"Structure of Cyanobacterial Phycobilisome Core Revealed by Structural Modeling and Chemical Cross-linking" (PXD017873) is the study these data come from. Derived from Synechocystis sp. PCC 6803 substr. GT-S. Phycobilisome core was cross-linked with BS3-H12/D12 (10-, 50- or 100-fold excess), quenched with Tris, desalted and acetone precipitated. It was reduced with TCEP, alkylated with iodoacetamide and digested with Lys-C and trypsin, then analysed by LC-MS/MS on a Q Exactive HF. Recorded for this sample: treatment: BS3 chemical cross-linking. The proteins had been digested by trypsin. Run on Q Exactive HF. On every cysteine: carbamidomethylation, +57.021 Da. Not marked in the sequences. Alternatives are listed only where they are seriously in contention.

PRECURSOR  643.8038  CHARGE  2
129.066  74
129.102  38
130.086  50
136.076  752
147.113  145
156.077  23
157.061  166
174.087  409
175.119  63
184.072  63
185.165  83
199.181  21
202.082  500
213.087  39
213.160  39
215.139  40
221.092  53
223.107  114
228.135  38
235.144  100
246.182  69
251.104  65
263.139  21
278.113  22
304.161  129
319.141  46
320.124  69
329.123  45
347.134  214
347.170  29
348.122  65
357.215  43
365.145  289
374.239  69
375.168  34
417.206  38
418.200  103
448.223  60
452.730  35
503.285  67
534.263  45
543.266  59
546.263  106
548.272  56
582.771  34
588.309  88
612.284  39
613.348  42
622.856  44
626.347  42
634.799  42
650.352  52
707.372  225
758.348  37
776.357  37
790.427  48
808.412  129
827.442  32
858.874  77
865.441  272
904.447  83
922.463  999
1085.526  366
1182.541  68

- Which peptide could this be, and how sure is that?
  NSYGGTGFEQVK (confident, 99%)

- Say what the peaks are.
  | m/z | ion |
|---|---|
| 922.463 | y9 |
| 136.076 | immonium Y |
| 202.082 | b2 |
| 174.087 | a2 |
| 1085.526 | y10 |
| 365.145 | b3 |
| 865.441 | y8 |
| 707.372 | y6 |
| 347.134 | b3-H2O |
| 147.113 | y1 |
| 223.107 | internal SY-CO |
| 904.447 | y9-H2O |
| 374.239 | y3 |
| 246.182 | y2 |
| 503.285 | y4 |
| 348.122 | b3-NH3 |
| 251.104 | internal SY |
| 184.072 | b2-H2O |
| 543.266 | y10 2+ |
| 221.092 | internal YG |
| 650.352 | y5 |
| 130.086 | y1-NH3 |
| 534.263 | y10-H2O 2+ |
| 357.215 | y3-NH3 |
| 634.799 | prec-H2O 2+ |
| 228.135 | internal QV |
| 129.102 | y1-H2O |
| 452.730 | y9-H2O 2+ |
| 278.113 | internal YGG |

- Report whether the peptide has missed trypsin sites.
  No, none.